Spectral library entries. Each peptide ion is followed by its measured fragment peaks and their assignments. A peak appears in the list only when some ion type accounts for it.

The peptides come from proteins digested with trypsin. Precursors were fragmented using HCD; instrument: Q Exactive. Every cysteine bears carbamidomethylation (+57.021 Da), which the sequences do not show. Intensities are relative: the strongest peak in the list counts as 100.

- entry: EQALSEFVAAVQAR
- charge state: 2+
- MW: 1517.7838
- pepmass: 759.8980
        m/z  I(rel) (%)         Ion
    120.080          27  F immonium
    143.117           7 internal-VA-CO
    157.133           6 internal-AL-CO
    171.112           7 internal-VA
    175.118          17         y1+
    185.128           4 internal-AL
    200.102           5 internal-QA
    201.122           6 internal-LS
    240.097          47     b2-H2O+
    241.079           7     b2-NH3+
    246.155           7         y2+
    258.107          29         b2+
    311.133          82     b3-H2O+
    329.144          45         b3+
    364.148           5 internal-SEF
    374.213          20         y3+
    414.233           5         a4+
    424.217          23     b4-H2O+
    442.228           5         b4+
    473.281          18         y4+
    511.248          10     b5-H2O+
    544.318          28         y5+
    615.354          68         y6+
    640.289           5     b6-H2O+
    714.423          44         y7+
    787.354           5     b7-H2O+
    861.490          58         y8+
    990.532          40         y9+
   1059.545           5    y10-H2O+
   1077.563         100        y10+
   1190.647          28        y11+
   1261.684          33        y12+
$$$$
ID confidence: 99%

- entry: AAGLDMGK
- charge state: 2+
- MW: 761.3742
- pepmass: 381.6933
        m/z  I(rel) (%)         Ion
     84.081          12 K-NH3 immonium
     86.097         100 L/I immonium
    104.053           4  M immonium
    115.086          31         a2+
    129.102          18     y1-H2O+
    130.086           6     y1-NH3+
    143.081          12         b2+
    147.112          14         y1+
    187.107           2     y2-NH3+
    204.133           8         y2+
    286.140           4 internal-GLD
    335.173           9         y3+
    450.199           6         y4+
    620.306          19         y6+
    691.345           7         y7+
$$$$
ID confidence: 99%